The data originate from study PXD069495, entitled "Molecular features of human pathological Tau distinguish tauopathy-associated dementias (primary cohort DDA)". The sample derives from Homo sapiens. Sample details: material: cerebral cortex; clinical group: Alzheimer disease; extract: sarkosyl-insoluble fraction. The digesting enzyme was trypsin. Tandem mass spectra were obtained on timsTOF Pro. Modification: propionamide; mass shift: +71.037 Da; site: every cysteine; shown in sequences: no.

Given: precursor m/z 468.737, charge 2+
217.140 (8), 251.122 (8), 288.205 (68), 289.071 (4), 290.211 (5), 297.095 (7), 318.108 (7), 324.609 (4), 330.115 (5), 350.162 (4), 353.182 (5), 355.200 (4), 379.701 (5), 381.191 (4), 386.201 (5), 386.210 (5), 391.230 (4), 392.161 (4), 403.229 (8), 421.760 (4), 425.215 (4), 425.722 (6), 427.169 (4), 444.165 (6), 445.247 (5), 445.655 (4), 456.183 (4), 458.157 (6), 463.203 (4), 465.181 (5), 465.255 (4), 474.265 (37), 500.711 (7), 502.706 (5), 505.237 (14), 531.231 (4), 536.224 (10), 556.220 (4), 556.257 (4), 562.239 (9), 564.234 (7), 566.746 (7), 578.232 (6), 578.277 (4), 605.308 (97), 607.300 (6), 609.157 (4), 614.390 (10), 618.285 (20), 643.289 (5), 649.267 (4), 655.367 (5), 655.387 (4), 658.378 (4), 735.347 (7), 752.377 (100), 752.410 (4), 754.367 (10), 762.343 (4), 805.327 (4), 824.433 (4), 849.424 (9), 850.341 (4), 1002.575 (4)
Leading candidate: SPFMADIR 0.99
Modified residues: none; Chemical formula: C41H65N11O12S; Bonds covered: 7 of 7; Protein: Filamin-A (FLNA, P21333); Location: 657-664; Species: Homo sapiens; Observed mass: 935.459 Da; Specificity: one end was not made by the enzyme
Identified fragments:
| m/z | ion |
|---|---|
| 752.377 | y6 |
| 605.308 | y5 |
| 288.205 | y2 |
| 474.265 | y4 |
| 849.424 | y7 |
| 403.229 | y3 |
| 735.347 | y6-NH3 |
| 465.181 | internal FMAD |
| 386.201 | y3-NH3 |
| 463.203 | b4 |
| 762.343 | b7 |
| 649.267 | b6 |
| 425.215 | y7++ |